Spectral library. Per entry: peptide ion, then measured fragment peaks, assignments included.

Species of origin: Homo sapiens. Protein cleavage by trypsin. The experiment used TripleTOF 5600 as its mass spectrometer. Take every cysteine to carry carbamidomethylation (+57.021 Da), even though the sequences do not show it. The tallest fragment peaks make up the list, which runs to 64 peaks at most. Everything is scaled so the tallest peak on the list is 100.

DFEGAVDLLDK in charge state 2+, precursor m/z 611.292
-----
84.048 [8]
86.098 [16] [L/I immonium]
104.057 [7]
110.073 [10]
120.082 [20] [F immonium]
136.077 [63]
145.058 [9]
175.085 [7]
181.098 [10]
183.154 [9]
201.122 [9]
215.102 [7]
217.096 [8]
229.126 [8]
232.136 [12]
235.109 [100] [a2]
260.090 [27]
262.142 [12] [y2]
263.107 [22] [b2]
270.170 [33]
283.176 [10]
311.174 [7]
313.118 [9]
328.186 [13] [int. VDL]
331.130 [12]
345.231 [8]
346.141 [18]
383.243 [10]
384.145 [18]
402.165 [29]
425.259 [12]
442.275 [71]
442.290 [50]
454.187 [10]
463.254 [8]
488.299 [7] [y4]
497.243 [9]
515.253 [15]
522.304 [12]
539.325 [79]
539.350 [29]
569.315 [9]
603.325 [10] [y5]
614.304 [10]
702.364 [12]
702.405 [28] [y6]
710.326 [8]
722.350 [9]
729.342 [16]
830.429 [8]
830.461 [46] [y8]
830.480 [15]
851.430 [9]
941.477 [9] [y9-H2O]
959.474 [26]
959.501 [21] [y9]
959.520 [15]
959.537 [11]
1005.410 [8]
1026.460 [7]
1196.571 [11]
1287.528 [17]
1287.570 [15]
1288.597 [8]
-----
Reliability: 0.90

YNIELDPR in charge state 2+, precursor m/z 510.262
-----
86.098 [2] [L/I immonium]
120.084 [3]
136.077 [18] [Y immonium]
175.121 [9] [y1]
191.082 [2]
200.142 [4] [int. NI-CO]
219.152 [2]
228.137 [2] [int. NI]
230.115 [2]
233.095 [12]
243.134 [3] [int. IE]
250.114 [2] [a2]
250.124 [4]
254.164 [2] [y2-H2O]
255.140 [5] [y2-NH3]
255.152 [2]
261.092 [9] [b2-NH3]
270.111 [1]
272.175 [100] [y2]
273.168 [2]
278.117 [32] [b2]
279.113 [2]
345.215 [1]
346.163 [2]
346.176 [7]
346.195 [2]
357.179 [3] [int. NIE]
370.173 [2] [y3-NH3]
374.162 [2]
387.211 [2]
391.197 [5] [b3]
430.203 [2]
453.248 [1]
471.243 [2]
475.220 [5]
492.249 [2] [a4]
500.281 [8] [y4]
503.214 [2] [b4-NH3]
520.230 [3] [b4]
520.261 [2]
544.320 [3]
547.315 [2]
585.297 [1]
611.305 [2] [y5-H2O]
616.311 [1] [b5-NH3]
629.305 [10]
629.331 [15] [y5]
629.354 [3]
673.367 [2]
674.371 [3]
731.326 [2] [b6-NH3]
742.386 [14]
742.416 [19] [y6]
742.442 [5]
748.351 [6] [b6]
772.409 [3]
773.445 [2]
820.416 [2]
839.407 [2]
839.442 [3] [y7-NH3]
856.462 [10] [y7]
-----
Reliability: 0.99